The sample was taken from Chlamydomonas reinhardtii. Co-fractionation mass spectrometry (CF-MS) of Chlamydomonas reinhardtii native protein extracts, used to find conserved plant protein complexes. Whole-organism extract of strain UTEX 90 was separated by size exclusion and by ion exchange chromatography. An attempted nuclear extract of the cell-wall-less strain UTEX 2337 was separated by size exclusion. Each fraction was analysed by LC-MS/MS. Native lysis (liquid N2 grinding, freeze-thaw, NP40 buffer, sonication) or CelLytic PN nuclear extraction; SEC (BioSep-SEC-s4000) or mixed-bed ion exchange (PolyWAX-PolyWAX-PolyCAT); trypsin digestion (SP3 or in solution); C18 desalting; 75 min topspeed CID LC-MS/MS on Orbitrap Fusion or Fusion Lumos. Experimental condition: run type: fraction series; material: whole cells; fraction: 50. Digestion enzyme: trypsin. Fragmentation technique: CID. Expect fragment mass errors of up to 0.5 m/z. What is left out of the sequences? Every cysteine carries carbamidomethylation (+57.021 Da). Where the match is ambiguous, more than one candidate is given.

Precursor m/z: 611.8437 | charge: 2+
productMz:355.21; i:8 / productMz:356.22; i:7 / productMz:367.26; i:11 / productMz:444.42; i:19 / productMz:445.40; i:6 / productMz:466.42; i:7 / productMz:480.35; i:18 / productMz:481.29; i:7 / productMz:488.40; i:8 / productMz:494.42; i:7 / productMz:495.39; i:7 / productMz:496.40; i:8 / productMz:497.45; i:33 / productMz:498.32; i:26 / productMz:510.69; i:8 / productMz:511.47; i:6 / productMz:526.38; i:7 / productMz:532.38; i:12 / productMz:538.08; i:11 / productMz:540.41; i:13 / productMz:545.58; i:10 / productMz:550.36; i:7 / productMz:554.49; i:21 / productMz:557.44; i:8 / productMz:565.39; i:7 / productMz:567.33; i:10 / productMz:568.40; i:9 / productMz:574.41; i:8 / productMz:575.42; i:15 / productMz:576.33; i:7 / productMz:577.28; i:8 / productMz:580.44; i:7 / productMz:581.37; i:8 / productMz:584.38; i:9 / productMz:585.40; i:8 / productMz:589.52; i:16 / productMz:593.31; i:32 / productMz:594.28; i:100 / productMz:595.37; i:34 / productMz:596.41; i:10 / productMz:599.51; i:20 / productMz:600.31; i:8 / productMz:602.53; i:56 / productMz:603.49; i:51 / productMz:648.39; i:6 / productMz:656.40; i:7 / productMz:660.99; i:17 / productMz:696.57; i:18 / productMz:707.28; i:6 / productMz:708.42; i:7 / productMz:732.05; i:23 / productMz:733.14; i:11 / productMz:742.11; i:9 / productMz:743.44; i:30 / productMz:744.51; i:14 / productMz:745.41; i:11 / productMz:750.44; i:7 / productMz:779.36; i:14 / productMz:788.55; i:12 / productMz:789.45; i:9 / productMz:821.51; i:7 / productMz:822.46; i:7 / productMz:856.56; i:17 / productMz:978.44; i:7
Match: DNHLSVIPSLK
Assignment confidence: 0.99
Modified residues: none; Calculated monoisotopic mass: 1221.6717 Da; Error: +0.9 ppm; Explained intensity: 30%; Bonds covered: 7 of 10; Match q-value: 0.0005; Organism: Chlamydomonas reinhardtii; Stretches of unproven order: P8-K11
Interpreted peaks:
| m/z | ion |
|---|---|
| 444.42 | y4 |
| 557.44 | y5 +I |
| 656.40 | y6 +V |
| 743.44 | y7 +S |
| 856.56 | y8 +L |
| 497.45 | y9²⁺ +H |
| 554.49 | y10²⁺ +N |
| 367.26 | b3 +DNH |
| 480.35 | b4 +L |
| 567.33 | b5 +S |
| 779.36 | b7 +VI |
| 648.39 | b6-H2O |
| 602.53 | p-H2O²⁺ |
| 445.40 | y4 isotope |
| 481.29 | b4 isotope |
| 744.51 | y7 isotope |